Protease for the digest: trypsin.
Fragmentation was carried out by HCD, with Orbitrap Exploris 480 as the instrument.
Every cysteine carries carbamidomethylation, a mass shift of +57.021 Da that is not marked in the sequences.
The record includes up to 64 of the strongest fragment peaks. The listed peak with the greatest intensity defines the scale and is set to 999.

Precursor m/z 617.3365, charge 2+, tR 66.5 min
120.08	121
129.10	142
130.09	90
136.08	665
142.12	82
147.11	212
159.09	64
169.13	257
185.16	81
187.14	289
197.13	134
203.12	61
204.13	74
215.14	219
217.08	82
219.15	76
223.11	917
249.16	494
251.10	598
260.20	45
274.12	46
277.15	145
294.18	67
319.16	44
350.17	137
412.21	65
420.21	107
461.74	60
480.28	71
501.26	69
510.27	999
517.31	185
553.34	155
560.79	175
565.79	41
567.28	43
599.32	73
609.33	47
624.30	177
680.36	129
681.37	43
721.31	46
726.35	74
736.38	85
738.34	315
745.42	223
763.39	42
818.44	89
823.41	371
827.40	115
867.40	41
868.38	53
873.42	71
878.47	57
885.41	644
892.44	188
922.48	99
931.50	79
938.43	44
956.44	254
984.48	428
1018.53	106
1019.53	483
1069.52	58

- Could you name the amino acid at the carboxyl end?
  The residue is lysine (K).

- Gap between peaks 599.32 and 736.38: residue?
  The gap amounts to 137.06; the matching residue is histidine (H) at residue mass 137.06.

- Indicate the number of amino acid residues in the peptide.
  11 amino acid residues.

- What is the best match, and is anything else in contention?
  ITPVSHSAFFK
Posterior probability: 99%

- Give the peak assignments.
  * 510.27 = y9^2
* 1019.53 = y9
* 823.41 = y7
* 187.14 = a2
* 215.14 = b2
* 147.11 = y1
* 560.79 = y10^2
* 277.15 = y2-NH3
* 129.10 = y1-H2O
* 197.13 = b2-H2O
* 120.08 = immonium F
* 922.48 = y8
* 130.09 = y1-NH3
* 736.38 = y6
* 599.32 = y5
* 480.28 = b5-H2O
* 501.26 = y9-H2O^2
* 294.18 = y2
* 412.21 = y7^2
* 461.74 = y8^2

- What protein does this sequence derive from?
  OmpA family protein (DW712_22640, A0A414KZZ4, Bacteroides intestinalis), residues 41 to 51; the same sequence is also encoded elsewhere (other genes: 4).

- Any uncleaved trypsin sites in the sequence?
  Zero.

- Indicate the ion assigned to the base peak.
  The peak at m/z 510.27 comes from y9^2, that is, the last 9 residues (PVSHSAFFK), charge 2+.